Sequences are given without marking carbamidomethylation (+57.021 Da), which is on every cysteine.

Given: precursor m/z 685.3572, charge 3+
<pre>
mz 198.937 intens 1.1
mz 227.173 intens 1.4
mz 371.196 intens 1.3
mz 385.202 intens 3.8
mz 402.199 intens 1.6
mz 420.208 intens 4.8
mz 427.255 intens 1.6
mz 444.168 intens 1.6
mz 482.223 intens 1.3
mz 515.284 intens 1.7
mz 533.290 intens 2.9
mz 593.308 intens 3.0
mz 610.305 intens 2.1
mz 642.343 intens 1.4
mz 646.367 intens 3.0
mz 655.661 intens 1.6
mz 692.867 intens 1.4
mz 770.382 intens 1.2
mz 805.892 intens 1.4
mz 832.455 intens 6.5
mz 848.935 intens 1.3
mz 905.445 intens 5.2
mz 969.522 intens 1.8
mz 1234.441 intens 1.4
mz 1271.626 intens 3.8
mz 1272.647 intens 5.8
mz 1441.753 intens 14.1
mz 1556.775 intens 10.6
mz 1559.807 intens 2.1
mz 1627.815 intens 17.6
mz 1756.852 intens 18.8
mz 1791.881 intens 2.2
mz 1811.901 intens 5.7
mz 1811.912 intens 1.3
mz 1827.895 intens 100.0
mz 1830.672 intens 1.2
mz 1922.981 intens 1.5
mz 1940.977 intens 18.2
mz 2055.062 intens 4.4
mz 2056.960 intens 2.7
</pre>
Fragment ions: y_4 at 420.208, y_5 +I at 533.290, y_6 +L at 646.367, y_7 +W at 832.455, y_8 +H at 969.522, y_11 +STN at 1271.626, y_12 2+ +L at 692.867, y_13 +G at 1441.753, y_14 +D at 1556.775, y_15 +A at 1627.815, y_16 +E at 1756.852, y_17 +A at 1827.895, y_18 +L at 1940.977, b_2 +IL at 227.173, b_4 +AE at 427.255, y_4-H2O at 402.199, y_5-H2O at 515.284, y_14-NH3 2+ at 770.382, y_15-NH3 2+ at 805.892, y_17-H2O 2+ at 905.445, y_18-H2O at 1922.981
Suggested sequence: ILAEADGLSTNHWLIGTDK, 0.99
Modifications: none; Formula: C91H144N24O30; Calculated monoisotopic mass: 2053.0480 Da; Bonds covered: 13 of 18; From protein: N-acetyl-D-glucosamine kinase (NAGK, Q9UJ70); Position in protein: 26-44; Taxon: Homo sapiens; Precursor neutral mass: 2053.050 Da; Order not fixed by the main ion series: S9-N11, G16-K19

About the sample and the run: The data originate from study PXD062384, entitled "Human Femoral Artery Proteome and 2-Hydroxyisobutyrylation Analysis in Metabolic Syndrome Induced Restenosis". Material from Homo sapiens was analysed. Tissue ground in liquid nitrogen, lysed in Triton X-100 buffer with protease inhibitors, acetone precipitated, trypsin digested, reduced and alkylated, desalted on Strata X SPE; Khib peptide enrichment for the modification analysis; timsTOF Pro LC-MS/MS. Peptides were produced with trypsin as the protease. The experiment used timsTOF Pro as its mass spectrometer. These are deconvoluted peaks, so an ion of higher charge, the precursor included, can appear at its 1+ m/z.